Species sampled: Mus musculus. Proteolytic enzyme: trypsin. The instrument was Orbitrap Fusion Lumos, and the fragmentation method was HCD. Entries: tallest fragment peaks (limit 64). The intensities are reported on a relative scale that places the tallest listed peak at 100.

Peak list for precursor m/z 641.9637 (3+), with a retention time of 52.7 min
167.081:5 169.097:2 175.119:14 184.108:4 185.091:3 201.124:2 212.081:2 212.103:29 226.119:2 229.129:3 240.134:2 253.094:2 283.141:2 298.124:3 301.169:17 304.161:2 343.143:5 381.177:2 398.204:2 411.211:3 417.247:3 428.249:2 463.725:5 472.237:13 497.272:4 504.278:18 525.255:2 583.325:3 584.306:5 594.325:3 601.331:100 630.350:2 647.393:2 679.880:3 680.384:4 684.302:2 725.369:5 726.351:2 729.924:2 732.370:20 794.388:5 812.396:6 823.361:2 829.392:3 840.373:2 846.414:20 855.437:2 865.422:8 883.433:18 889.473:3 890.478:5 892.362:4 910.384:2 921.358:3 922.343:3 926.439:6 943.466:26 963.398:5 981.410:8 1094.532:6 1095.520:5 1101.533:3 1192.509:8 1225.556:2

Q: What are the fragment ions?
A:
y1+: 175.119
y2+: 304.161
y3+: 417.247
y4+: 504.278
y5+: 601.331
y5++: 301.169
y6+: 732.370
y7+: 846.414
y8+: 943.466
y8++: 472.237
y10+: 1101.533
b4+: 428.249
b5++: 298.124
b8+: 910.384
b9+: 981.410
b11+: 1192.509
y5-H2O+: 583.325
y5-NH3+: 584.306
y7-NH3+: 829.392
y8-NH3+: 926.439
y8-NH3++: 463.725
b5-H3PO4+: 497.272
b6-H3PO4+: 594.325
b7-H3PO4+: 725.369
b8-H3PO4+: 812.396
b8-H2O+: 892.362
b9-H3PO4+: 883.433
b9-H2O+: 963.398
b11-H3PO4+: 1094.532
internal PS-H2O: 167.081
internal AP: 169.097
internal PN-CO: 184.108
internal PS: 185.091
internal SI: 201.124
internal PN: 212.103
internal APN: 283.141
internal PNM: 343.143

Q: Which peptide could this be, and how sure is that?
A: AKEVS(+79.97)PMSAPNMPSIER (very high, 99%)

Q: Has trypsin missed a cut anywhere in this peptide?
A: 1, namely after K2.

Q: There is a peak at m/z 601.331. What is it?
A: The annotation at m/z 601.331 is y5+, which stands for the last 5 residues (PSIER), charge 1+.

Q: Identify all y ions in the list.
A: y1, y2, y3, y4, y5, y6, y7, y8 and y10.